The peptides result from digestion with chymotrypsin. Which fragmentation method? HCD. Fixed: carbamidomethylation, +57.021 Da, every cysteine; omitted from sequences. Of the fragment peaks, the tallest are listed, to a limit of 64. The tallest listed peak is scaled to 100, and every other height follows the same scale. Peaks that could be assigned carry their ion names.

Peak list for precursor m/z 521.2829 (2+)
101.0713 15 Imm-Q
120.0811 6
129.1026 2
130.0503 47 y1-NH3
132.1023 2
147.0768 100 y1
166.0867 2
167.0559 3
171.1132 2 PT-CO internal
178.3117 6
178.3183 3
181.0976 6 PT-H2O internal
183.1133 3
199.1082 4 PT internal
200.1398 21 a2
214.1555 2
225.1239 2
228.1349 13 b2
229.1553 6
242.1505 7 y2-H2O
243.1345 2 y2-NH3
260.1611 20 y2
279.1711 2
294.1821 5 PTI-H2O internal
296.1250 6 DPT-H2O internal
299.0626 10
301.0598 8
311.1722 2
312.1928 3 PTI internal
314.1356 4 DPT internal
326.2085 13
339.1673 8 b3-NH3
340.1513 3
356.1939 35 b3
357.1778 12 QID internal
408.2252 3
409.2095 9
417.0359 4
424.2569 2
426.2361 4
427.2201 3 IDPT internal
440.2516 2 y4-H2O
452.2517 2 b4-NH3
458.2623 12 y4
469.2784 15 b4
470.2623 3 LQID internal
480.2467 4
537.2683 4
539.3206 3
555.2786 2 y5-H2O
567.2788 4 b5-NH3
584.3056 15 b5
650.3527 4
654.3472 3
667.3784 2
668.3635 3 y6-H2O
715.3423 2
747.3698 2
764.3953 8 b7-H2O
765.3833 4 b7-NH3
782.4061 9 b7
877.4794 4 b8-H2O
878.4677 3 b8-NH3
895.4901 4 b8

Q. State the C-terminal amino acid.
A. Q, that is, glutamine.

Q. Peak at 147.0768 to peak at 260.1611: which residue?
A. The gap equals 113.0843 and corresponds to leucine or isoleucine (L/I), which has a residue mass of 113.0841.

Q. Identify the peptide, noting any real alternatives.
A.
1. NLQIDPTIQ (confidence 99%)

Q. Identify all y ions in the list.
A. y1, y2 and y4.